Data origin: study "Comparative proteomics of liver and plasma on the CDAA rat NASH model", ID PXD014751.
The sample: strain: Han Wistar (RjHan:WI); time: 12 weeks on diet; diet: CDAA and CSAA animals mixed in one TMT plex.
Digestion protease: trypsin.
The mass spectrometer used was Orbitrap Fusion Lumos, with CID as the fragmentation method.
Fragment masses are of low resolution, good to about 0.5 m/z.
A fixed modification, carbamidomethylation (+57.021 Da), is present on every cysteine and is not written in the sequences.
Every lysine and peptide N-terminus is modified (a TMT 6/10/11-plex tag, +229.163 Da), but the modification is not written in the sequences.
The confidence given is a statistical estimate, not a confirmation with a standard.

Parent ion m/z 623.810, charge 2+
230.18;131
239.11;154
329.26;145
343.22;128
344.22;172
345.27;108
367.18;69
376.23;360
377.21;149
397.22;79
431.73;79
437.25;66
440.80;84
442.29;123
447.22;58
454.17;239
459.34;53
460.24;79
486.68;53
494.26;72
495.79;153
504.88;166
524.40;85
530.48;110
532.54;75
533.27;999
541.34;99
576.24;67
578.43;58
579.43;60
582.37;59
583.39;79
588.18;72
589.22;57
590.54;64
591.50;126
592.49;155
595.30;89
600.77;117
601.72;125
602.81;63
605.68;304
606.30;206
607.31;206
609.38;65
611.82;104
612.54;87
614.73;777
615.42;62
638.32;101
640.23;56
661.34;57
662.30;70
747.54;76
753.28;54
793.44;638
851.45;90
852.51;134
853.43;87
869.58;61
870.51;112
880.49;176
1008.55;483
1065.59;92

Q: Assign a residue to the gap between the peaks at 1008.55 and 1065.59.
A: The match is glycine (G): gap 57.04, residue mass 57.02.

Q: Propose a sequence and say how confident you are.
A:
#1 YTLGESQGY | 0.99

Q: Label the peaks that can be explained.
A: 239.11: y2 +GY | 367.18: y3 +Q | 454.17: y4 +S | 583.39: y5 +E | 640.23: y6 +G | 753.28: y7 +L | 494.26: b2 +YT | 607.31: b3 +L | 793.44: b5 +GE | 880.49: b6 +S | 1008.55: b7 +Q | 1065.59: b8 +G | 437.25: y4-NH3 | 579.43: a3 | 852.51: a6 | 614.73: precursor-H2O^2

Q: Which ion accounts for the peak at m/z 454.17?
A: m/z 454.17, ion y4, the last 4 residues (SQGY), charge 1+.

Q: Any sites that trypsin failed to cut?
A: It has none.

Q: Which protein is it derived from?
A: Leukotriene A-4 hydrolase (Lta4h, P30349), residues 74 to 82.

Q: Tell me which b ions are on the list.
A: b2, b3, b5, b6, b7 and b8.